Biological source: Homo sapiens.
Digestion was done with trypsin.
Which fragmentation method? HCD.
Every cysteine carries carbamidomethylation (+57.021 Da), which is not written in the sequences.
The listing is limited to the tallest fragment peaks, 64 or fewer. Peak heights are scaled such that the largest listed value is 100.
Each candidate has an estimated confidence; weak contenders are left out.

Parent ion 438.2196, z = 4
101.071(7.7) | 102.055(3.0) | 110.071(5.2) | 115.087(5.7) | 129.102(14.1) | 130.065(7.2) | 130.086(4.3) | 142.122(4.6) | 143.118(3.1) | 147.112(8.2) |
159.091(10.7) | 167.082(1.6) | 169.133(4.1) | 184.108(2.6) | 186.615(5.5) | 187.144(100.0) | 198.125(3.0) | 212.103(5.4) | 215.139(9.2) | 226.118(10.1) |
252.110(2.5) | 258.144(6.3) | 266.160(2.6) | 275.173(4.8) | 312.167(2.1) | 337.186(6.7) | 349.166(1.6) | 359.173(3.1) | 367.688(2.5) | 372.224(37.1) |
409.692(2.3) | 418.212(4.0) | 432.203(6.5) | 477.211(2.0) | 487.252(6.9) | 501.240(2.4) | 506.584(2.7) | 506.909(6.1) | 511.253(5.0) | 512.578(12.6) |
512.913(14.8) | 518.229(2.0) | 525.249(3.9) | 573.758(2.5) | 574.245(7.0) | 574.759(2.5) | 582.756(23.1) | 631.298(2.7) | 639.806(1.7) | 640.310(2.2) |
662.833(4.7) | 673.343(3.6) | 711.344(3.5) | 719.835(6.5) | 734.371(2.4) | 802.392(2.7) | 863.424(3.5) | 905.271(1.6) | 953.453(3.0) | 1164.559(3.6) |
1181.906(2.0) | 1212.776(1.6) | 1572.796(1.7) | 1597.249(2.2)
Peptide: TIPNHKEQEWDPQK - almost certain, 99%
Modified residues: none; Formula: C77H116N22O25; Calculated monoisotopic mass: 1748.8482 Da; Precursor mass error: +0.6 ppm; Backbone bonds with an ion: 7 of 13; Measured neutral mass: 1748.849 Da; Order not fixed by the main ion series: T1-I2, N4-E9
Peak labels:
imm(Q): 101.07
imm(E): 102.06
imm(H): 110.07
y_1-H2O: 129.10
y_1-NH3: 130.09
y_1: 147.11
imm(W): 159.09
PN-CO internal: 184.11
y_3²⁺: 186.62
a_2: 187.14
PQ-CO internal: 198.13
PN internal: 212.10
b_2: 215.14
PQ internal: 226.12
NH internal: 252.11
y_2-NH3: 258.14
HK internal: 266.16
y_2: 275.17
b_6-H2O²⁺: 337.19
y_3: 372.22
y_4: 487.25
y_12³⁺: 512.58
y_12³⁺+i: 512.91
y_5: 673.34
y_11²⁺: 719.84
b_13²⁺: 802.39